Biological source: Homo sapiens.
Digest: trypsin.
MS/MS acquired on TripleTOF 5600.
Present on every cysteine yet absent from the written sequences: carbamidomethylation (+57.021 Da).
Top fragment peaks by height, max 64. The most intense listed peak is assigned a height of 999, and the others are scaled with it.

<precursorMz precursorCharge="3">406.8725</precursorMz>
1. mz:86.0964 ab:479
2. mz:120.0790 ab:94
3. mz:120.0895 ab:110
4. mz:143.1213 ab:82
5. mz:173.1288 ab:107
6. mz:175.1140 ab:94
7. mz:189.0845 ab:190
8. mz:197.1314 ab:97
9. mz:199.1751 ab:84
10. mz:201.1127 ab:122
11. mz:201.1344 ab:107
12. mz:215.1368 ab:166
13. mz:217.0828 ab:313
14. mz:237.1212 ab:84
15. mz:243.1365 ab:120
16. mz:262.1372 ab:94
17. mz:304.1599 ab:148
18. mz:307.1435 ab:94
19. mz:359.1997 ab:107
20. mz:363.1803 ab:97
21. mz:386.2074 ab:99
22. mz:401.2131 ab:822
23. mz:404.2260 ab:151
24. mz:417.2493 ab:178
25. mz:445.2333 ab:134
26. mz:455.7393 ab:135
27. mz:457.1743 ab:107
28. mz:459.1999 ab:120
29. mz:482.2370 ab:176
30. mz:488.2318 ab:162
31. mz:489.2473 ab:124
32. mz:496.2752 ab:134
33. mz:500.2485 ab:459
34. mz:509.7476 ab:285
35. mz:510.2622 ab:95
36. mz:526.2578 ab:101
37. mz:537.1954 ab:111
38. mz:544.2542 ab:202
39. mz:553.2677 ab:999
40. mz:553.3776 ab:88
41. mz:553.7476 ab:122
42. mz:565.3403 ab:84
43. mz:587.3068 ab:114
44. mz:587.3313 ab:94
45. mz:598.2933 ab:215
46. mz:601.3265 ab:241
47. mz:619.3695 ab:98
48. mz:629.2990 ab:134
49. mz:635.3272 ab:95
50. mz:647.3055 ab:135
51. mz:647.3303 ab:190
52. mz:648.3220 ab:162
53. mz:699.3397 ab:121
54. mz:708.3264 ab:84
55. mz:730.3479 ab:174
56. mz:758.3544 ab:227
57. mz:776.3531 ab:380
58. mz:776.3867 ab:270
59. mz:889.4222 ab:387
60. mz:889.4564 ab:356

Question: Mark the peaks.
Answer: 553.2677 -> y(9)²⁺, 86.0964 -> L/I immonium, 500.2485 -> y(4), 776.3531 -> y(6), 889.4564 -> y(7), 509.7476 -> y(8)²⁺, 758.3544 -> y(6)-H2O, 544.2542 -> y(9)-H2O²⁺, 482.2370 -> y(4)-H2O, 647.3055 -> y(5), 629.2990 -> y(5)-H2O, 173.1288 -> a(2), 363.1803 -> y(3), 120.0790 -> F immonium, 262.1372 -> y(2)

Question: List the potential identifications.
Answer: ISELEFHTDK
Confidence: very high

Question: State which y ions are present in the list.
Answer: y2, y3, y4, y5, y6, y7, y8 and y9.